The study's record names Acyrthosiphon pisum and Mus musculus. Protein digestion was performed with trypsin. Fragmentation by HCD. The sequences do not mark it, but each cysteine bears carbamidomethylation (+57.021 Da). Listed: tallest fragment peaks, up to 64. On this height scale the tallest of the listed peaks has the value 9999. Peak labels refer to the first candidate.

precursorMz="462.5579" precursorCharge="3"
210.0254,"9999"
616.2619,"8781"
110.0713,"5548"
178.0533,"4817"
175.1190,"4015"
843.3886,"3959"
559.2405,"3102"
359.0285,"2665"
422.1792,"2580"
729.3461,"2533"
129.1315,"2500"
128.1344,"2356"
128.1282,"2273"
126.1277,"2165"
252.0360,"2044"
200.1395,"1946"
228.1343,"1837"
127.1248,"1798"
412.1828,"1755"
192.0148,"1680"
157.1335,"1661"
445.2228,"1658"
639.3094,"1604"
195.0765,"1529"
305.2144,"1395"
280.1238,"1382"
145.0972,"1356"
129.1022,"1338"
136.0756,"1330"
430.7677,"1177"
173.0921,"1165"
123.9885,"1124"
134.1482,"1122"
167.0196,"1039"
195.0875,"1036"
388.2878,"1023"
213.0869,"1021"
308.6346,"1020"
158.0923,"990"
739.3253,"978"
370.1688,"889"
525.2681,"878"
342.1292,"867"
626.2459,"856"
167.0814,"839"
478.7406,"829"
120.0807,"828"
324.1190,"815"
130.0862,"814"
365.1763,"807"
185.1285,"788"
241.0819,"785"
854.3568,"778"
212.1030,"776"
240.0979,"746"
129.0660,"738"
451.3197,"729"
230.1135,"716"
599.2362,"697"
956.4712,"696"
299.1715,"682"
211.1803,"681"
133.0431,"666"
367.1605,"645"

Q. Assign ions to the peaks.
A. 616.2619 -> y5, 110.0713 -> imm H, 175.1190 -> y1, 843.3886 -> y7, 559.2405 -> y4, 422.1792 -> y3, 729.3461 -> y6, 412.1828 -> b4-H2O, 639.3094 -> b6-H2O, 280.1238 -> y4(2+), 308.6346 -> y5(2+), 158.0923 -> y1-NH3, 525.2681 -> b5-H2O, 342.1292 -> b3-NH3, 478.7406 -> y8(2+), 365.1763 -> y6(2+), 241.0819 -> b2-NH3, 240.0979 -> b2-H2O, 230.1135 -> a2, 599.2362 -> y5-NH3, 956.4712 -> y8, 299.1715 -> int. AIN, 133.0431 -> imm C(cam)

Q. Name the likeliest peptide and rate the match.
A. QETAINIGHSCR
P(correct): 99%

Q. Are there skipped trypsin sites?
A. The peptide contains none.

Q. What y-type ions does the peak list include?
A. y1, y3, y4, y5, y6, y7 and y8.

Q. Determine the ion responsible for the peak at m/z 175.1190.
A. Peak at m/z 175.1190, assigned y1: the last residue (R), charge 1+.